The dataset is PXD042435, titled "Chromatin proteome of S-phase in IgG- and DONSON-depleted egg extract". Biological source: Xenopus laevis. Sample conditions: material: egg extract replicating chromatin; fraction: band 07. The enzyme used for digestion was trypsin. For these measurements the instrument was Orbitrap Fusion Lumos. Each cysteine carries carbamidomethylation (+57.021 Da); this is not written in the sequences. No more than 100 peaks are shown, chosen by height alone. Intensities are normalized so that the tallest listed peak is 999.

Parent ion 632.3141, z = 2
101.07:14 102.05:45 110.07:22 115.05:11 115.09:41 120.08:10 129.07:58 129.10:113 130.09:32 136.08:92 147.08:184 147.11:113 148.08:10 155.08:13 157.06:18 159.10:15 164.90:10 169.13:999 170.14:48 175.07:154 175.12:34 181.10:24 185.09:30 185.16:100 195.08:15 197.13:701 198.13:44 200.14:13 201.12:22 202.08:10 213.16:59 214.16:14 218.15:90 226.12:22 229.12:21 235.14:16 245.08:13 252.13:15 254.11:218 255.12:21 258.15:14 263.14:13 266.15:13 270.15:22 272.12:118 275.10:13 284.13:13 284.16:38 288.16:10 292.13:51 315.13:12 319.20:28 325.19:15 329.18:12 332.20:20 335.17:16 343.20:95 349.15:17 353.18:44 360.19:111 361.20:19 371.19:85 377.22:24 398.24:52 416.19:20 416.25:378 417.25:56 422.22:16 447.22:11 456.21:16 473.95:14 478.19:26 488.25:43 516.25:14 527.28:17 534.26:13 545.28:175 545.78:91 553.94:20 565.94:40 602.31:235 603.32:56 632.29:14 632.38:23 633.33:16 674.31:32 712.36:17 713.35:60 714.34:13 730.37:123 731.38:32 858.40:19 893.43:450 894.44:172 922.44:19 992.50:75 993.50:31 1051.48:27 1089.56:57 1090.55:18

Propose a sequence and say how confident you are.
1. SSPVYQGEPTAK (confident)

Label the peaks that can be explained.
mz,ion
101.07,immonium Q
102.05,immonium E
129.10,y1-H2O
130.09,y1-NH3
136.08,immonium Y
147.08,a2
147.11,y1
148.08,a2 isotope
157.06,b2-H2O
169.13,internal PV-CO
170.14,internal PV-CO isotope
175.07,b2
185.09,internal SP
197.13,internal PV
198.13,internal PV isotope
200.14,y2-H2O
201.12,y2-NH3
218.15,y2
235.14,internal VY-CO
252.13,internal PTA-H2O
254.11,b3-H2O
255.12,b3-H2O isotope
263.14,internal VY
266.15,internal SPV-H2O
270.15,internal PTA
272.12,b3
284.13,internal GEP
284.16,internal SPV
292.13,internal YQ
315.13,internal QGE
319.20,y3
343.20,a4
349.15,internal YQG
353.18,b4-H2O
360.19,internal PVY
361.20,internal PVY isotope
371.19,b4
398.24,y4-H2O
416.25,y4
417.25,y4 isotope
447.22,y8++
478.19,internal YQGE
488.25,internal PVYQ
516.25,b5-H2O
527.28,y5-H2O
602.31,y6
603.32,y6 isotope
674.31,internal PVYQGE
712.36,y7-H2O
713.35,y7-NH3
730.37,y7
731.38,y7 isotope
893.43,y8
894.44,y8 isotope
992.50,y9
993.50,y9 isotope
1089.56,y10

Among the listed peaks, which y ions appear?
y1, y2, y3, y4, y6, y7, y8, y9 and y10.

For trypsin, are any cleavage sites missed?
None were missed.